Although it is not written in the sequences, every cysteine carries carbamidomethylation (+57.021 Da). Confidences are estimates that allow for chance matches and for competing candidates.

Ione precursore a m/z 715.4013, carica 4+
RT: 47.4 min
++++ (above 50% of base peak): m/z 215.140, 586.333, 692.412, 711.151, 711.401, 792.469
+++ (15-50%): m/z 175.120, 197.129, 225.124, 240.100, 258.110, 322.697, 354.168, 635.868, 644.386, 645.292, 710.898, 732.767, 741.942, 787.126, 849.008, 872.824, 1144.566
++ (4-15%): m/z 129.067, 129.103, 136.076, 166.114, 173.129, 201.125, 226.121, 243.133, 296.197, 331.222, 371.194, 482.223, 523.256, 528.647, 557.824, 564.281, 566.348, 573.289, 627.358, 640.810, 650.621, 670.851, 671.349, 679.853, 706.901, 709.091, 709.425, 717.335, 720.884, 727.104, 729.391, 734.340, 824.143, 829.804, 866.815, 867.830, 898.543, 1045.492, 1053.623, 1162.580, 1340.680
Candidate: EIEQYASNKVITVLVGNKIDLAERR (prob. 99%)
Mods: none
Elemental formula: C125H212N36O40
Explained intensity: 85%
Bonds covered: 16 of 24
Protein match: Ras-related protein Rab-30 (RAB30, Q15771)
Taxon: Homo sapiens
Observed mass: 2857.576 Da
What each peak is:
| m/z | ion |
|---|---|
| 175.120 | y1 +R |
| 331.222 | y2 +R |
| 166.114 | y2^2 |
| 644.386 | y5 +LAE |
| 322.697 | y5^2 |
| 557.824 | y9^2 |
| 586.333 | y10^2 +G |
| 635.868 | y11^2 +V |
| 692.412 | y12^2 +L |
| 741.942 | y13^2 +V |
| 792.469 | y14^2 +T |
| 528.647 | y14^3 |
| 849.008 | y15^2 +I |
| 566.348 | y15^3 |
| 898.543 | y16^2 +V |
| 709.091 | y19^3 +SNK |
| 732.767 | y20^3 +A |
| 787.126 | y21^3 +Y |
| 829.804 | y22^3 +Q |
| 872.824 | y23^3 +E |
| 243.133 | b2 +EI |
| 734.340 | b6 |
| 1162.580 | b10 |
| 627.358 | y5-NH3 |
| 225.124 | b2-H2O |
| 354.168 | b3-H2O |
| 482.223 | b4-H2O |
| 645.292 | b5-H2O |
| 1045.492 | b9-H2O |
| 523.256 | b9-H2O^2 |
| 1144.566 | b10-H2O |
| 679.853 | b12-H2O^2 |
| 729.391 | b13-H2O^2 |
| 215.140 | a2 |
| 710.898 | parent-H2O^4 |
| 711.151 | parent-NH3^4 |
| 173.129 | internal-TV-CO |
| 201.125 | internal-TV |
| 240.100 | internal-EQ-H2O |
| 258.110 | internal-EQ |
| 371.194 | internal-IEQ |
| 136.076 | imm. Y |
| 709.425 | y19^3+i |
| 711.401 | parent-NH3^4+i |

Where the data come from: The biological material was derived from Homo sapiens. Enzyme: trypsin. The spectra were recorded with HCD fragmentation.